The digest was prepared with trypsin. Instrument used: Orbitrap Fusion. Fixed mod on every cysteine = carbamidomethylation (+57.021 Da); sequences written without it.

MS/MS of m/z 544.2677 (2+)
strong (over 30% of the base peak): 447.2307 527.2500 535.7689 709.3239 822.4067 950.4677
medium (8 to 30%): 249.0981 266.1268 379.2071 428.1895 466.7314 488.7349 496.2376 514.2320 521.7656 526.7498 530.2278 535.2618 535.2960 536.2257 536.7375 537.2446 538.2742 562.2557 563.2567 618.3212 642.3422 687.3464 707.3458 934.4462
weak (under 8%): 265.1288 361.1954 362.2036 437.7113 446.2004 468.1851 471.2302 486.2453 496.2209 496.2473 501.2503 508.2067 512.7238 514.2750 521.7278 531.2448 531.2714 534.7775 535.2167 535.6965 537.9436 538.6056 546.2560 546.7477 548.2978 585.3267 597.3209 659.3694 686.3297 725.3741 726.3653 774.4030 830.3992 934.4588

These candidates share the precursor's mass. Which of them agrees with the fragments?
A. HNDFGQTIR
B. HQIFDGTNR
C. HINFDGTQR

B, that is, HQIFDGTNR.

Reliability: almost certain
Annotation: y7 at 822.41 | y6 at 709.32 | y8 at 950.47 | y4 at 447.23 | p-H2O++ at 535.26 | b2 at 266.13 | b3 at 379.21 | y8-H2O++ at 466.73 | b2-NH3 at 249.10 | y5 at 562.26 | b3-H2O at 361.20